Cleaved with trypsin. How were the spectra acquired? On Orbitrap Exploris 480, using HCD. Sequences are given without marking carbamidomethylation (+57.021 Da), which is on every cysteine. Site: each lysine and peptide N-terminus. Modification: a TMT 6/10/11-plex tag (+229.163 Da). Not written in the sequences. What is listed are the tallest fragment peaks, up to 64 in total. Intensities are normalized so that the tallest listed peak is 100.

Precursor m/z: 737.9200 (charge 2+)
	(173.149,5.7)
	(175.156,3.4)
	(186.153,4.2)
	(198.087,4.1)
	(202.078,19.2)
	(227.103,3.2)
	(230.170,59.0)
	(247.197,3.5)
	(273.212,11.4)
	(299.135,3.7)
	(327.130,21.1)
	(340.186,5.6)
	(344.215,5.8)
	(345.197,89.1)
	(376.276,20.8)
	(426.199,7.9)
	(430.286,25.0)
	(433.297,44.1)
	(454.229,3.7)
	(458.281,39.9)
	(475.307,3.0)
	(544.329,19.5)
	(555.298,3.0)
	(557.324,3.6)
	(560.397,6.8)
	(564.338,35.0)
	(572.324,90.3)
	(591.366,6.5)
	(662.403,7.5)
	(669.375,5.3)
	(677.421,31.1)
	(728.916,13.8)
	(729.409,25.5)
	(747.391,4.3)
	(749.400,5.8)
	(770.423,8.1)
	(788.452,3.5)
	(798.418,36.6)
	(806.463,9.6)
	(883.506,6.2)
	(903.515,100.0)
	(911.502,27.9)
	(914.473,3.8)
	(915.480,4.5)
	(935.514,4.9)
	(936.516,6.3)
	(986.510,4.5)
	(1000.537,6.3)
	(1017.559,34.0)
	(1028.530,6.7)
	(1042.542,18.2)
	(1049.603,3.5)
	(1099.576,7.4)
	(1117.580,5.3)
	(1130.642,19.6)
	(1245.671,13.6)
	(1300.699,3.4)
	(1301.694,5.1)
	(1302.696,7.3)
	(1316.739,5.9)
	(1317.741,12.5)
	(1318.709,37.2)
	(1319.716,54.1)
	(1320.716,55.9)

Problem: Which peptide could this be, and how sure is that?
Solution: {"DINPELMGK": "99%"}

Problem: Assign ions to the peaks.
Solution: internal-PE (227.103), cleaved tag (230.170), internal-PEL (340.186), b1 (345.197), y1 (376.276), a2 (430.286), y2 (433.297), internal-INPE (454.229), b2 (458.281), a3 (544.329), b3-NH3 (555.298), y3 (564.338), b3 (572.324), b4 (669.375), y4 (677.421), parent-H2O 2+ (728.916), parent-NH3 2+ (729.409), a5 (770.423), y5-H2O (788.452), b5 (798.418), y5 (806.463), a6 (883.506), y6 (903.515), b6 (911.502), y7-NH3 (1000.537), y7 (1017.559), b7 (1042.542), y8 (1130.642)

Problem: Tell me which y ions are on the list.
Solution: y1, y2, y3, y4, y5, y6, y7 and y8.

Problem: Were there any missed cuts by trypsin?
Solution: No site was missed.

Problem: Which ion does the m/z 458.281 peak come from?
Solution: The annotation at m/z 458.281 is b2, which stands for the first 2 residues (DI), charge 1+.